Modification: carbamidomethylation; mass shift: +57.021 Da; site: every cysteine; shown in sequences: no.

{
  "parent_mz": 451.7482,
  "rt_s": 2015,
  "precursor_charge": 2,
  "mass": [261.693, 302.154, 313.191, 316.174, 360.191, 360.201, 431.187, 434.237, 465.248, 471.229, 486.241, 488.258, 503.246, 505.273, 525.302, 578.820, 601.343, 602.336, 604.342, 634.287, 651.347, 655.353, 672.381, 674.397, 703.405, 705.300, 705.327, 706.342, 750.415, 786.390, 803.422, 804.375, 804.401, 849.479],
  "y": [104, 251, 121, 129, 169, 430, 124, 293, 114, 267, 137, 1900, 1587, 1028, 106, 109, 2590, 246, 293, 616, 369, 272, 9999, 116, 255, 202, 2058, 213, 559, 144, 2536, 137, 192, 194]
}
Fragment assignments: 302.154 -> b3; 360.201 -> y3; 471.229 -> y4-NH3; 488.258 -> y4; 601.343 -> y5; 655.353 -> y6-NH3; 672.381 -> y6; 786.390 -> y7-NH3; 803.422 -> y7
Suggested sequence: VMALQQGR [firm]
Modifications: none
Formula: C37H67N13O11S
Calculated mass: 901.4804 Da
Protein match: Tail fiber protein (A0A6M4B7C7)
Residues: 260-267
Observed mass: 901.482 Da
Peptide ends: one end was not made by the enzyme
Residues the ladder does not order: Q6-R8

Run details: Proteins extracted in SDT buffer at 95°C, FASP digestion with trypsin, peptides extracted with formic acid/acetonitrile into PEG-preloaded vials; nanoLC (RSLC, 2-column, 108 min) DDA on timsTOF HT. Digest: trypsin. Instrument used: timsTOF HT.